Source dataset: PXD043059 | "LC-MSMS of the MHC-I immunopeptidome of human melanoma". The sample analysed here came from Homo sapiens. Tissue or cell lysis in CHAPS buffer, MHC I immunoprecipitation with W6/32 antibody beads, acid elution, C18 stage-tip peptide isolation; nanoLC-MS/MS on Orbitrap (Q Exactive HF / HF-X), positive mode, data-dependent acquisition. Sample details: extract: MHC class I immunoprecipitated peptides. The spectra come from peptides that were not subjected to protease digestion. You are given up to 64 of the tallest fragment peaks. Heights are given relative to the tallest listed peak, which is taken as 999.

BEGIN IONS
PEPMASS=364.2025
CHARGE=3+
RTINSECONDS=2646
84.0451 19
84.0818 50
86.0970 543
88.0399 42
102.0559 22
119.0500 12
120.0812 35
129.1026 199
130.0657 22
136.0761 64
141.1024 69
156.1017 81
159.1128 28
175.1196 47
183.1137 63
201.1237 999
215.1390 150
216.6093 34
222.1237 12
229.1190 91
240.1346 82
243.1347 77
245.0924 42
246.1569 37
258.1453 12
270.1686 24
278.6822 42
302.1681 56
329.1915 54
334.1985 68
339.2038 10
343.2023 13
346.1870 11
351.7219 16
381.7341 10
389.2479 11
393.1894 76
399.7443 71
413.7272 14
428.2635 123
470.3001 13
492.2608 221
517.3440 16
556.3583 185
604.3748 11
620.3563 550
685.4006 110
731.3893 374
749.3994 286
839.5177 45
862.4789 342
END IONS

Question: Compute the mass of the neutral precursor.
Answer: Neutral mass = 3 × (m/z − 1.00728) = 1089.586 Da.

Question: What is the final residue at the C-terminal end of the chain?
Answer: It is arginine (R).

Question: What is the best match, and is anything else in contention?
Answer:
#1 DIIEKVM(+15.99)AR, very strong, 99%

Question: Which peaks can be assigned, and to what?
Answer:
84.0451  imm(E-H2O)
84.0818  imm(K-NH3)
86.0970  imm(L/I)
88.0399  a1
102.0559  imm(E)
175.1196  y1
201.1237  a2
215.1390  internal IE-CO
229.1190  b2
240.1346  internal EK-H2O
243.1347  internal IE
246.1569  y2
258.1453  internal EK
302.1681  y5-NH3++
329.1915  y3-CH4SO
393.1894  y3
428.2635  y4-CH4SO
470.3001  internal IEKV
492.2608  y4
556.3583  y5-CH4SO
620.3563  y5
685.4006  y6-CH4SO
731.3893  y6-H2O
749.3994  y6
862.4789  y7

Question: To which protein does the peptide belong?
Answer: Tuberin (TSC2, P49815), residues 529 to 537.